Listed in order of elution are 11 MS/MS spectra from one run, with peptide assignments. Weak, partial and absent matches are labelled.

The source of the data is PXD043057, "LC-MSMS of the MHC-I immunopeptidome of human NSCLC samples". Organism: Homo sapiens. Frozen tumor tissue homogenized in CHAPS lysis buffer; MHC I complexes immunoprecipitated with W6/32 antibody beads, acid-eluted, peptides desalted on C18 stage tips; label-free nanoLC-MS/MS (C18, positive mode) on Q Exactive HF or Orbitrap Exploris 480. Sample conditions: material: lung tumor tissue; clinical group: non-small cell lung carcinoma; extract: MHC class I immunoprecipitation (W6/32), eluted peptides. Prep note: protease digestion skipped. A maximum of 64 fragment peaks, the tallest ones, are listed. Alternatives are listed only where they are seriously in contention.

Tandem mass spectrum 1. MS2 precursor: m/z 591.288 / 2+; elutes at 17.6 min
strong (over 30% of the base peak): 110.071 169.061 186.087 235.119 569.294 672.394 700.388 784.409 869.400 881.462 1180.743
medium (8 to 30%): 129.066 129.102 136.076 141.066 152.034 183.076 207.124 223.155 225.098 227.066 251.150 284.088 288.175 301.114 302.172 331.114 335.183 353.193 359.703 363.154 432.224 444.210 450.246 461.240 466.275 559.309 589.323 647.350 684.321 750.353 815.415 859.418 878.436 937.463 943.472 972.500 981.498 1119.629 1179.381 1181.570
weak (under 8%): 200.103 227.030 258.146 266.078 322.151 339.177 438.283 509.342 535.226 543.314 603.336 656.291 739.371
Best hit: GQDPHSKHLY - 99%
Formula: C52H76N16O16
Calculated monoisotopic mass: 1180.5625 Da
Bond coverage: 6 of 9
Peak labels: y3 +HLY = 432.224, y5 +SK = 647.350, y6 +H = 784.409, y7 +P = 881.462, b2 +GQ = 186.087, b3 +D = 301.114, b5 +PH = 535.226, b7 +SK = 750.353, b8^2+ +H = 444.210, b2-NH3 = 169.061, b3-NH3 = 284.088, b8-H2O = 869.400, parent = 1181.570, int PHS = 322.151, int HSK-H2O = 335.183, int HSK = 353.193, int PHSK = 450.246, int SKHL = 466.275, int PHSKHL = 700.388, Imm-H = 110.071, Imm-Y = 136.076

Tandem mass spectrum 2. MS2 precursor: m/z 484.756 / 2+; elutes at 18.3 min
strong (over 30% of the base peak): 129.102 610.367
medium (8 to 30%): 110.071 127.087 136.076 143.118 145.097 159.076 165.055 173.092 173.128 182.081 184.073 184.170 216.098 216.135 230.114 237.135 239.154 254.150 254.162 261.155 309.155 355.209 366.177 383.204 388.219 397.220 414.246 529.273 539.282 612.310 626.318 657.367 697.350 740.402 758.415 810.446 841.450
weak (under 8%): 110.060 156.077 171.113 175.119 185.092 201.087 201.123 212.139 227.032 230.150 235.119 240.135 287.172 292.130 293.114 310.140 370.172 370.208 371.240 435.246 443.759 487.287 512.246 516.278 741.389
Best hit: ATVASKTQY - 99%
Formula: C42H69N11O15
Calculated monoisotopic mass: 967.4975 Da
Bond coverage: 6 of 8
Peak labels: y1 +Y = 182.081, y2 +Q = 310.140, y4 +KT = 539.282, y5 +S = 626.318, y6 +A = 697.350, b2 +AT = 173.092, y2-H2O = 292.130, y2-NH3 = 293.114, b3-H2O = 254.150, a2 = 145.097, Imm-Y = 136.076

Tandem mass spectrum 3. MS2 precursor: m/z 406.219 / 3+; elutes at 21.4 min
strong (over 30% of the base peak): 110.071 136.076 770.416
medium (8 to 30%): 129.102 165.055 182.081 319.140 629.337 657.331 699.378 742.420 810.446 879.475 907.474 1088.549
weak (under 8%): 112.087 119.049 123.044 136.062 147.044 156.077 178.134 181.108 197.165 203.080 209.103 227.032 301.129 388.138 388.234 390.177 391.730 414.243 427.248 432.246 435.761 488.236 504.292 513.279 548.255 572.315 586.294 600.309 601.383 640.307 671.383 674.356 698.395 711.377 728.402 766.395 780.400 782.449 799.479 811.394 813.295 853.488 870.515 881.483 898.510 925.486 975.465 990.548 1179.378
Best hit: no peptide assigned

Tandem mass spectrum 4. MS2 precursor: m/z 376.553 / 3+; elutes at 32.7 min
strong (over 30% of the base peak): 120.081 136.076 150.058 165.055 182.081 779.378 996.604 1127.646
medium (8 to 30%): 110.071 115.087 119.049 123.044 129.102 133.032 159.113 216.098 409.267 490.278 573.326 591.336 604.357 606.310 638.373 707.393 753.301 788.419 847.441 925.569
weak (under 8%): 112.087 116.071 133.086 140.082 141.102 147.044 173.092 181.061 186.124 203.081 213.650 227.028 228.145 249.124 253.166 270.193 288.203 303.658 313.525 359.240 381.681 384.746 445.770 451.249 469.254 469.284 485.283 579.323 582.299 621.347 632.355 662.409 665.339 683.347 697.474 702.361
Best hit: RLRPDIRAM - 90%
Formula: C47H86N18O12S
Calculated monoisotopic mass: 1126.6393 Da
Bond coverage: 4 of 8
Peak labels: y1 +M = 150.058, y4 +IRA = 490.278, y6 +PD = 702.361, b2 +RL = 270.193, b3^2+ +R = 213.650, b5 +PD = 638.373, b2-NH3 = 253.166, b3-NH3 = 409.267, b5-NH3 = 621.347, b7-NH3^2+ = 445.770, parent = 1127.646, Imm-R-NH3 = 112.087

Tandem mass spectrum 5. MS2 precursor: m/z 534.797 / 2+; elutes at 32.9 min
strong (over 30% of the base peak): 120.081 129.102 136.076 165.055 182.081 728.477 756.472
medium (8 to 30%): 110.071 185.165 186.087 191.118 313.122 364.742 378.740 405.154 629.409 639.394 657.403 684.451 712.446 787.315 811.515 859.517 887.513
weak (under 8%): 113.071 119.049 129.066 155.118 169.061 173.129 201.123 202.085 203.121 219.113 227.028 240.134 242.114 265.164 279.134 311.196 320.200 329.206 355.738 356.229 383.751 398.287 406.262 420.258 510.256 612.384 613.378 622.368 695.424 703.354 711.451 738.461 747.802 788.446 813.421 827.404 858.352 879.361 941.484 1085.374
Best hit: KLRASTVMY - 99%
Formula: C47H81N13O13S
Calculated monoisotopic mass: 1067.5798 Da
Bond coverage: 5 of 8
Peak labels: y1 +Y = 182.081, y2 +M = 313.122, y7 = 827.404, b3 +KLR = 398.287, b6 +AST = 657.403, b6^2+ = 329.206, b7 +V = 756.472, b7^2+ = 378.740, b8 +M = 887.513, b6-H2O = 639.394, b6-H2O^2+ = 320.200, b7-H2O = 738.461, a6 = 629.409, a7 = 728.477, a8 = 859.517, Imm-Y = 136.076

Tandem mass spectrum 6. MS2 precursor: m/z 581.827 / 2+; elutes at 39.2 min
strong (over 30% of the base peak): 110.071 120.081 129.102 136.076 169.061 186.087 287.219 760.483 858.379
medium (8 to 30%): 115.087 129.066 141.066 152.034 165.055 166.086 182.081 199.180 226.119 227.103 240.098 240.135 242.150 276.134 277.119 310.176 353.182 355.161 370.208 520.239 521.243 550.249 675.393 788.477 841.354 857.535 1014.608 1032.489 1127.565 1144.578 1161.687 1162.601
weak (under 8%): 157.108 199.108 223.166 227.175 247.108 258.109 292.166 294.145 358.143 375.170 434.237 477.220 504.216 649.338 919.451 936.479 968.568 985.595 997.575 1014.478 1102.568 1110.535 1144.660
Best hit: ILQQIQEKY - 90%
Formula: C53H87N13O16
Calculated monoisotopic mass: 1161.6394 Da
Bond coverage: 3 of 8
Peak labels: y1 +Y = 182.081, y2 +K = 310.176, y7 = 936.479, b2 +IL = 227.175, y2-H2O = 292.166, y4-NH3 = 550.249, y7-NH3 = 919.451, a2 = 199.180, Imm-Y = 136.076

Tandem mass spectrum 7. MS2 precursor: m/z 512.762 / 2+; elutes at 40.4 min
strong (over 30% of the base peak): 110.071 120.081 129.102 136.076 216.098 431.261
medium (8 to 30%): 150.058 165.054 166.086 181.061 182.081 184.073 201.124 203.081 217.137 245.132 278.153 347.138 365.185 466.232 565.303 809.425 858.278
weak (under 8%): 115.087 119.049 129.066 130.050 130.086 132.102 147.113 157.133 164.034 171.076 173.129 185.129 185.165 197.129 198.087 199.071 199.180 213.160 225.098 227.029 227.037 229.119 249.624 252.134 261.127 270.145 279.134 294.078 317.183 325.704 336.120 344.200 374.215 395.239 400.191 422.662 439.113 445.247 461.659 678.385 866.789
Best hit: SQMLVTSKM - 99%
Formula: C42H77N11O14S2
Calculated monoisotopic mass: 1023.5093 Da
Bond coverage: 7 of 8
Peak labels: y1 +M = 150.058, y2 +K = 278.153, y3 +S = 365.185, y4 +T = 466.232, y5 +V = 565.303, y6 +L = 678.385, y7 +M = 809.425, b2 +SQ = 216.098, b3 +M = 347.138, y2-NH3 = 261.127, b2-H2O = 198.087, b2-NH3 = 199.071, int TSK = 317.183, int MLV = 344.200, int MLVT = 445.247

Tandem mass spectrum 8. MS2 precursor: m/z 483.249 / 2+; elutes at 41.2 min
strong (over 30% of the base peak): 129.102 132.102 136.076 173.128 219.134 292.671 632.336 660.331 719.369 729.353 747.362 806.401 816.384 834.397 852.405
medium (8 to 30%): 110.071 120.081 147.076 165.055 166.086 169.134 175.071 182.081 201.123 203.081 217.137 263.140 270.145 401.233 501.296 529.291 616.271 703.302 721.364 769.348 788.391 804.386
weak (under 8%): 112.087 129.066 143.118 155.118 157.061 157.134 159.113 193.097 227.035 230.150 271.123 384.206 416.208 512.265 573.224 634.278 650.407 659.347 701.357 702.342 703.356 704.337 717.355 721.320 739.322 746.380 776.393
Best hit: IMRAGMSSL - 99%
Formula: C39H72N12O12S2
Calculated monoisotopic mass: 964.4834 Da
Bond coverage: 7 of 8
Peak labels: y1 +L = 132.102, y2 +S = 219.134, y7 = 721.364, y8 +M = 852.405, b3 +IMR = 401.233, b5 +AG = 529.291, b6 +M = 660.331, b7 +S = 747.362, b8 +S = 834.397, y2-H2O = 201.123, y7-H2O = 703.356, y7-NH3 = 704.337, b3-NH3 = 384.206, b5-NH3 = 512.265, b7-H2O = 729.353, b8-H2O = 816.384, a2 = 217.137, a5 = 501.296, a6 = 632.336, a7 = 719.369, a8 = 806.401, int AG = 129.066, int SS-CO = 147.076, int SS-H2O = 157.061, int SS = 175.071, int MRAG = 416.208, Imm-R-NH3 = 112.087

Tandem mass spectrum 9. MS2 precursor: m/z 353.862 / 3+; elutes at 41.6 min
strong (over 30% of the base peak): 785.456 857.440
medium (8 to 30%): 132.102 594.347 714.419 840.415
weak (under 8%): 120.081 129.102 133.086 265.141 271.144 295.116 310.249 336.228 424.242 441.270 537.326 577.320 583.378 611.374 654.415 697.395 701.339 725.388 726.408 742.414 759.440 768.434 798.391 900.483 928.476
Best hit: RQRLGMDAL - 99%
Formula: C43H78N16O13S
Calculated monoisotopic mass: 1058.5655 Da
Bond coverage: 5 of 8
Peak labels: y1 +L = 132.102, b3 +RQR = 441.270, b5 +LG = 611.374, b6 +M = 742.414, b7 +D = 857.440, b8 +A = 928.476, b3-NH3 = 424.242, b4-NH3 = 537.326, b5-NH3 = 594.347, b6-NH3 = 725.388, b7-NH3 = 840.415, a5 = 583.378, a6 = 714.419, a8 = 900.483

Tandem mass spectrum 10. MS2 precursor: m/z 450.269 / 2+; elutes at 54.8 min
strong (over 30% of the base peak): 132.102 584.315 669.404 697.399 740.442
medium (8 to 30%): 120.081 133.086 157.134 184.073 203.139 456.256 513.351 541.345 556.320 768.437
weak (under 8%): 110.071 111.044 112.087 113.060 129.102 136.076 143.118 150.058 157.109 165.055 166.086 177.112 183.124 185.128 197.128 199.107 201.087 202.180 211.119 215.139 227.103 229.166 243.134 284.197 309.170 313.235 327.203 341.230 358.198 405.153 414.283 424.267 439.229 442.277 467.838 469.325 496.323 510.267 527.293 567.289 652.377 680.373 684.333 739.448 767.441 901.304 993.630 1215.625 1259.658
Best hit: RALDAGLAL - 99%
Formula: C39H70N12O12
Calculated monoisotopic mass: 898.5236 Da
Bond coverage: 6 of 8
Peak labels: y1 +L = 132.102, y2 +A = 203.139, b3 +RAL = 341.230, b4 +D = 456.256, b5 +A = 527.293, b6 +G = 584.315, b7 +L = 697.399, b8 +A = 768.437, y2-H2O = 185.128, b2-NH3 = 211.119, b4-NH3 = 439.229, b5-NH3 = 510.267, b6-NH3 = 567.289, b7-NH3 = 680.373, a3 = 313.235, a6 = 556.320, a7 = 669.404, a8 = 740.442, Imm-R-NH3 = 112.087

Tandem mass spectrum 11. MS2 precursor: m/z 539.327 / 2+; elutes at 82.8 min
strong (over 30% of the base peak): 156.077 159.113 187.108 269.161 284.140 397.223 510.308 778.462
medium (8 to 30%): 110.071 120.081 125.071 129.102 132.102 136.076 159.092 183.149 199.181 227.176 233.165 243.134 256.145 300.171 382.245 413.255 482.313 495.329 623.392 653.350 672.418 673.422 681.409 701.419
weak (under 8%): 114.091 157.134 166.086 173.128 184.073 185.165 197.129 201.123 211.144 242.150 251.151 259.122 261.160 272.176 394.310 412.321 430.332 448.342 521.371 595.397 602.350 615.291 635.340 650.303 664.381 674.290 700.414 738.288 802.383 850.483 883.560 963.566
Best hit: SVLPWIILH - 99%
Formula: C54H84N12O11
Calculated monoisotopic mass: 1076.6383 Da
Bond coverage: 7 of 8
Peak labels: y1 +H = 156.077, y2 +L = 269.161, y3 +I = 382.245, y4 +I = 495.329, y5 +W = 681.409, y6 +P = 778.462, b2 +SV = 187.108, y2-H2O = 251.151, a2 = 159.113, int LPW = 397.223, int WII = 413.255, int LPWI = 510.308, int PWIIL = 623.392, Imm-H = 110.071, Imm-W = 159.092